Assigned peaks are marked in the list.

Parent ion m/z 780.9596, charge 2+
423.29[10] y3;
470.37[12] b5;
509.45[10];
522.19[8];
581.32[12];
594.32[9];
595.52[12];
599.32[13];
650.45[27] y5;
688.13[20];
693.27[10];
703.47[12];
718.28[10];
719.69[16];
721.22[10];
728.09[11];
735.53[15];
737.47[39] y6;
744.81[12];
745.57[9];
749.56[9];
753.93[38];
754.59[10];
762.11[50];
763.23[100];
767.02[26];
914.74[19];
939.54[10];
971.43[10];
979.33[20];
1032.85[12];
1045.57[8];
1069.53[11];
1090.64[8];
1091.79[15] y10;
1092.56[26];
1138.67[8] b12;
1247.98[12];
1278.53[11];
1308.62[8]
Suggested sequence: LSLGVLGAISQVTFR
Confidence: 99%
Chemical formula: C71H121N19O20 | Monoisotopic mass: 1559.9035 Da | Error: +0.7 ppm | Intensity explained: 16% | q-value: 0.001 | Protein: FAD-binding PCMH-type domain-containing protein (KP509_31G007000, A0A8T2QVE2) | Neutral mass: 1559.905 Da

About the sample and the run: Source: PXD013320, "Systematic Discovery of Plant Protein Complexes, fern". The sample under study is from Ceratopteris richardii. Recorded for this sample: run type: fraction series; material: frond extract; extract: native extract, size exclusion chromatography. Digest: trypsin. Mass spectrometer: Orbitrap Fusion. The fragment scans are low resolution (about ±0.5 m/z).